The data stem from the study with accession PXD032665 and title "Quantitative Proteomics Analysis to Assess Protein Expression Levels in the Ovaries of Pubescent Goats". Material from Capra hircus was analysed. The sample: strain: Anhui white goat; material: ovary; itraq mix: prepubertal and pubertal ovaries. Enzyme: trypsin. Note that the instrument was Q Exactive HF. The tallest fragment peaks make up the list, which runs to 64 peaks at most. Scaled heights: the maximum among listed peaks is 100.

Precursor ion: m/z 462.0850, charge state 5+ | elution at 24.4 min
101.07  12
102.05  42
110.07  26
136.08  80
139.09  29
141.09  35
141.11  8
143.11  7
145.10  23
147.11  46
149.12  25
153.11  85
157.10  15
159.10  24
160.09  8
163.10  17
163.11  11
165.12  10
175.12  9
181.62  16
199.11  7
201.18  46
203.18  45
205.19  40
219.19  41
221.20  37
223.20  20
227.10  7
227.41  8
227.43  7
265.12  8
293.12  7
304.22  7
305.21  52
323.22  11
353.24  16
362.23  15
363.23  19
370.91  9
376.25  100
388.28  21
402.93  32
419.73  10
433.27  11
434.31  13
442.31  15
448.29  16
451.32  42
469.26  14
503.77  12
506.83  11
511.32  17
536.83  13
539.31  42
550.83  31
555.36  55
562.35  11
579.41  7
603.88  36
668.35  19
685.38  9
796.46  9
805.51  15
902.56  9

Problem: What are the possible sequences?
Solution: [iTRAQ8plex]-AYEK[iTRAQ8plex]PPEK[iTRAQ8plex]K[iTRAQ8plex], firm

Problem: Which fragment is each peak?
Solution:
451.32 → y1
442.31 → y2++
506.83 → y3++
555.36 → y4++
603.88 → y5++
402.93 → y5+++
376.25 → b1
539.31 → b2
668.35 → b3
550.83 → b4++
511.32 → a2
102.05 → imm(E)
136.08 → imm(Y)

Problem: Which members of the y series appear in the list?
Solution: y1, y2, y3, y4 and y5.

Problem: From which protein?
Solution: Interleukin enhancer-binding factor 2 (ILF2, A0A8C2R7N9), residues 431 to 439.